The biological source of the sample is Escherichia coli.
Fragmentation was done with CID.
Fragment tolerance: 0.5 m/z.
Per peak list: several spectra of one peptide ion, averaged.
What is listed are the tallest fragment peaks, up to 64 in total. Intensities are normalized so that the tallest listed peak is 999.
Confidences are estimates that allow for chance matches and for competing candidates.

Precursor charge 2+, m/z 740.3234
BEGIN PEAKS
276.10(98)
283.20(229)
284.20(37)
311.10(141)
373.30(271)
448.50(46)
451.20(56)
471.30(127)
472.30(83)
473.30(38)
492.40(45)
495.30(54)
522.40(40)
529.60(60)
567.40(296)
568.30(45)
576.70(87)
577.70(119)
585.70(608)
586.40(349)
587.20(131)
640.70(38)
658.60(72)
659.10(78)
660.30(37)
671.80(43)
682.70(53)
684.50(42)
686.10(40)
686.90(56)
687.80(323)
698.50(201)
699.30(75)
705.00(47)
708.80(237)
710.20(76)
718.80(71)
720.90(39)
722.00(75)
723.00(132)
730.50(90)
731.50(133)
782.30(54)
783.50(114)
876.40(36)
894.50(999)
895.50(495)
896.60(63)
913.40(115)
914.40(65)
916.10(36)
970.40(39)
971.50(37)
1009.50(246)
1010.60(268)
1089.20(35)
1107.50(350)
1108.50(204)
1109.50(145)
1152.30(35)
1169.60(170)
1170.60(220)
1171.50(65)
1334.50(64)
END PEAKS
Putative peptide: YFC[Carbamidomethyl]DPVMGHPEK [secure]
Modifications: carbamidomethylation on C3
Theoretical neutral mass: 1478.6323 Da
Intensity explained: 61%
Bond coverage: 9 of 11
Taxon: Escherichia coli
Peak labels:
- y2, 276.10
- a2, 283.20
- b2, 311.10
- y3, 373.30
- b3, 471.30
- y4-18, 492.40
- y5, 567.40
- y10^2, 585.70
- b4, 586.40
- y11^2, 659.10
- y6, 698.50
- precursor-18^2, 731.50
- b6, 782.30
- y8, 894.50
- y8+i, 895.50
- b7, 913.40
- b7+i, 914.40
- b8, 970.40
- y9, 1009.50
- b9, 1107.50
- b9+i, 1108.50
- y10, 1169.60